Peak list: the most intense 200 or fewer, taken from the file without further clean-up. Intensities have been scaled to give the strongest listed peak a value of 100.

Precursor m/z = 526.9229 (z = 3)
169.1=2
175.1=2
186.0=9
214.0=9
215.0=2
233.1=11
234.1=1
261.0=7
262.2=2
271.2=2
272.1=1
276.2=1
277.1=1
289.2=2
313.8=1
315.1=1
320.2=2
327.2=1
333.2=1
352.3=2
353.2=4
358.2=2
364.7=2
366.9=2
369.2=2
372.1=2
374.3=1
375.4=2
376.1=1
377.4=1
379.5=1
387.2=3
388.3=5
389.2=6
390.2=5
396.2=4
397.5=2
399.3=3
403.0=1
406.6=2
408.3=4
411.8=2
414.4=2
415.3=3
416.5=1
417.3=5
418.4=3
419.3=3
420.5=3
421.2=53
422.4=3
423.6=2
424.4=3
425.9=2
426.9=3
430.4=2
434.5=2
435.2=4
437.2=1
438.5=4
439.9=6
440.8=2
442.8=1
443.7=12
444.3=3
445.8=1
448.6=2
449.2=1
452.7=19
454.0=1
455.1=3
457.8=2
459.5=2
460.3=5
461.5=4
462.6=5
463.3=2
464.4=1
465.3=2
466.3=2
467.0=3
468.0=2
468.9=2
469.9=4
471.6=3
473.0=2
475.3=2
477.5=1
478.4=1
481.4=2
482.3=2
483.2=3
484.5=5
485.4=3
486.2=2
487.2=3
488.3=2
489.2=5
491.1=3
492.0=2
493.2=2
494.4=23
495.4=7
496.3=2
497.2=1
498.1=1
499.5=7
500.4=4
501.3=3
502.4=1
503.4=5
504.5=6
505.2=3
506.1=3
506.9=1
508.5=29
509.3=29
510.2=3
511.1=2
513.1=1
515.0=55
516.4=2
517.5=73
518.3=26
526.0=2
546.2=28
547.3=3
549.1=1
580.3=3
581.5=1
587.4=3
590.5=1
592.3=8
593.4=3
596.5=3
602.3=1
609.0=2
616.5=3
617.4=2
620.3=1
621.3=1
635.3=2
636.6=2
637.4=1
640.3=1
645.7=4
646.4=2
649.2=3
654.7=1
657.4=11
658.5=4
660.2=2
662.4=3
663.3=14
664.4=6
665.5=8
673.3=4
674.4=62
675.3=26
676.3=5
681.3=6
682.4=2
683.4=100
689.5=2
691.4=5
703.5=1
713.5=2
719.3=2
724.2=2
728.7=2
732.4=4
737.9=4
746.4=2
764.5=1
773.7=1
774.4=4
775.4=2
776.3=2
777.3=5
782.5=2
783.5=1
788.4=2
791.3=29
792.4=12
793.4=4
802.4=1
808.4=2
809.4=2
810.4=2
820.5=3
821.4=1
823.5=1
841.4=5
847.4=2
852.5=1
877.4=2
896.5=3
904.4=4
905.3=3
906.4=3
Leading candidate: NVGKDAM(+15.99)TAEGTVNR
Match probability: 99%
Close rivals: none in contention
Chemical formula: C62H107N21O25S
Theoretical neutral mass: 1577.7468 Da
Peaks accounted for: 289.2: y2; 546.2: y5; 847.4: y8; 683.4: y13²⁺; 214.0: b2; 904.4: b9; 452.7: b9²⁺; 517.5: b10²⁺; 657.4: y6-H2O; 674.4: y13-H2O²⁺; 443.7: b9-H2O²⁺; 186.0: a2; 547.3: y5 isotope; 658.5: y6-H2O isotope

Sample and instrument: Digestion was done with trypsin. Instrument and fragmentation method: LTQ Orbitrap Velos, CID. Fragment tolerance: 0.5 m/z.